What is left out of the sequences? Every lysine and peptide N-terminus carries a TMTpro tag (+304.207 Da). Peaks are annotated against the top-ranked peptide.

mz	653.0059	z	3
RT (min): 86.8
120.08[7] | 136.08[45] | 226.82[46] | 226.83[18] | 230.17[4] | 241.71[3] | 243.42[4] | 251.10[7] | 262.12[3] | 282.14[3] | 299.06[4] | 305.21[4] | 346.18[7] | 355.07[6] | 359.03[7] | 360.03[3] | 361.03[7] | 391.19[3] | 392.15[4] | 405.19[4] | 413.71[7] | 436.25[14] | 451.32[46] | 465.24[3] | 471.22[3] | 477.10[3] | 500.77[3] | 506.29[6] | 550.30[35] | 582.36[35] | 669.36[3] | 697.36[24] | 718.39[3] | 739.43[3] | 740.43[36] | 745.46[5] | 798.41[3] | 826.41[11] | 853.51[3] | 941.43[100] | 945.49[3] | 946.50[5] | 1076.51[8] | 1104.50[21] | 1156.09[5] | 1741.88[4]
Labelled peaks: immonium F = 120.08, immonium Y = 136.08, int(NF) = 262.12, whole tag = 305.21, int(FED) = 392.15, b1 = 436.25, y1 = 451.32, b2 = 550.30, y2 = 582.36, a3 = 669.36, b3 = 697.36, y4 = 740.43, a4 = 798.41, b4 = 826.41, y5 = 853.51, b5 = 941.43, a6 = 1076.51, b6 = 1104.50
ID: MNFEDYLSAMK
Match probability: 99%
Molecular formula: C75[13C]14H139N15[15N]4O25S2 | Precursor mass error: -1.2 ppm | Share of listed intensity explained: 69% | Bonds covered: 9 of 10 | Observed mass: 1955.996 Da | Order not fixed by the main ion series: S8-A9

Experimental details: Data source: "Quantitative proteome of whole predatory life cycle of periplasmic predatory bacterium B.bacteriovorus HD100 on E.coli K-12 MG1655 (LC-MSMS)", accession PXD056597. The specimen is from Bdellovibrio bacteriovorus HD100. Experimental condition: strain: HD100 and K-12 MG1655; material: cell pellet; genotype: wild type; medium: Ca/HEPES buffer. The peptides result from digestion with trypsin. Recorded on Orbitrap Fusion Lumos.